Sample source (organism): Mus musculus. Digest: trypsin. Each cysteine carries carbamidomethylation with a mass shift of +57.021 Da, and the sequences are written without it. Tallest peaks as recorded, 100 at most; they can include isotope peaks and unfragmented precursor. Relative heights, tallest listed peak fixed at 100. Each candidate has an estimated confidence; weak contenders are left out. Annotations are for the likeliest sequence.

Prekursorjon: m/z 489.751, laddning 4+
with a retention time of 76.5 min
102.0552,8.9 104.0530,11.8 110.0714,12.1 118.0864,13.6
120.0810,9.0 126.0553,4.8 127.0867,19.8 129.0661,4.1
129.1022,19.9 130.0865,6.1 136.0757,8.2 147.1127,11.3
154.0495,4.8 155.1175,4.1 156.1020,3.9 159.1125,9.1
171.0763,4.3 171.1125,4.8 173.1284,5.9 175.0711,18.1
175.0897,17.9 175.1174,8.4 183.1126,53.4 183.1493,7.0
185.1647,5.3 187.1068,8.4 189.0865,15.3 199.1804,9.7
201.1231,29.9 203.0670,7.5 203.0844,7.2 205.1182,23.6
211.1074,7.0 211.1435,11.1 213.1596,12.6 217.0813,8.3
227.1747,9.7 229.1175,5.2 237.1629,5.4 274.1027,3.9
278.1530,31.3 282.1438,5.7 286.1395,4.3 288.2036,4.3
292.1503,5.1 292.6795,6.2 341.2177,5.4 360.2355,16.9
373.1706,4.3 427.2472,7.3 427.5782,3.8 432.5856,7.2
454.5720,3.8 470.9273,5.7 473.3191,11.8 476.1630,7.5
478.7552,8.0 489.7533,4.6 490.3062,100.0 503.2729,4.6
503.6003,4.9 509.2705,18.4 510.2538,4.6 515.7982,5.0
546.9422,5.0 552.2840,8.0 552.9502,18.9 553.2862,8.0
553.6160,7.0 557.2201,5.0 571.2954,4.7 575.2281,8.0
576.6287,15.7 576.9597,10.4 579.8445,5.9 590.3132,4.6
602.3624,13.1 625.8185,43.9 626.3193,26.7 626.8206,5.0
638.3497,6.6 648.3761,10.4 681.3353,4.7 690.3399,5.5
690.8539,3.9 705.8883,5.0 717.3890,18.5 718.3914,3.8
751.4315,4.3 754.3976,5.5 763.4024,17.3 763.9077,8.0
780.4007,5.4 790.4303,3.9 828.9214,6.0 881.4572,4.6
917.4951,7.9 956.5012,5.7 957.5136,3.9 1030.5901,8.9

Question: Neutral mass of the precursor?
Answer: Neutral mass = 4 × (m/z − 1.00728) = 1954.975 Da.

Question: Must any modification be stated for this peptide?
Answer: No, there is none to report.

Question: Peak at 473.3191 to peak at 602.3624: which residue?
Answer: Delta = 129.0433; match: glutamate (E) (residue mass 129.0426).

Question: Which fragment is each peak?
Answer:
y1: 147.1127
y3: 360.2355
y4: 473.3191
y4++: 237.1629
y5: 602.3624
y6: 717.3890
y9: 1030.5901
y9++: 515.7982
y10++: 579.8445
y11++: 648.3761
y11+++: 432.5856
y12++: 705.8883
y12+++: 470.9273
y13++: 763.4024
y13+++: 509.2705
y14++: 828.9214
y14+++: 552.9502
y15+++: 576.6287
b2: 229.1175
y1-H2O: 129.1022
y1-NH3: 130.0865
y5-H2O++: 292.6795
y13-H2O++: 754.3976
b2-H2O: 211.1074
b3-H2O: 282.1438
a1: 102.0552
a2: 201.1231
p++++: 489.7533
M immonium: 104.0530
H immonium: 110.0714
y14+++ isotope: 553.2862
y14+++ 2nd isotope: 553.6160
y15+++ isotope: 576.9597
y6 isotope: 718.3914
y13++ isotope: 763.9077

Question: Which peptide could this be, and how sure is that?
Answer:
* EVAMDDHKLSLDELGRK (0.99)

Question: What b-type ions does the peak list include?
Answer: b2.

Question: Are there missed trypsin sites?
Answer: Yes: after K8 and R16 (2 in all).